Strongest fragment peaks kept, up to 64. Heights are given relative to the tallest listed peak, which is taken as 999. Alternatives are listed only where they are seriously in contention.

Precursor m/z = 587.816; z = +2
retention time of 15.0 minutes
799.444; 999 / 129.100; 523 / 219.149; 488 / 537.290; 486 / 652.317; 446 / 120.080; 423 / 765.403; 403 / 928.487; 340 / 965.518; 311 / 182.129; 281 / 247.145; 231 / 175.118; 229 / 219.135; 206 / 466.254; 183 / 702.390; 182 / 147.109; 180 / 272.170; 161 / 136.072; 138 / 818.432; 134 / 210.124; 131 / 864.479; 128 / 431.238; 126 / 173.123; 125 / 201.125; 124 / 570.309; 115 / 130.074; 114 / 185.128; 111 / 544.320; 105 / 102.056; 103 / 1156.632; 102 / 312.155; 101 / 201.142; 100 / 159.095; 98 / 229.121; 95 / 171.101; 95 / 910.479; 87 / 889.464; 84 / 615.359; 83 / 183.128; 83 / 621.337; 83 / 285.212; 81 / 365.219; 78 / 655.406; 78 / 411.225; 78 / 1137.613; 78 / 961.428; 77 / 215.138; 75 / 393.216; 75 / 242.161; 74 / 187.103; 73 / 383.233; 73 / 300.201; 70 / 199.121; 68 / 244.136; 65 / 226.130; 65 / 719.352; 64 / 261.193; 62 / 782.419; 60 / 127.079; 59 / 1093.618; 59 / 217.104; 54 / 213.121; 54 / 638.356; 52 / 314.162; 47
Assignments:
y1 +R: 175.118
y3 +QQ: 431.238
y4 +I: 544.320
y5 +A: 615.359
y6 +S: 702.390
y7 +P: 799.444
y8 +E: 928.487
b2 +FV: 247.145
y7-NH3: 782.419
y8-H2O: 910.479
a2: 219.149
imm E: 102.056
imm F: 120.080
Call: FVEPSAIQQR
Est. probability: 99%
Lower-ranked matches: nothing close
Formula: C52H83N15O16; Cleavages seen: 7 of 9; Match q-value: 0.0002; Observed mass: 1173.617 Da; Specificity: one end was not made by the enzyme; Order taken from the database: F1-V2

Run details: The protease used was trypsin.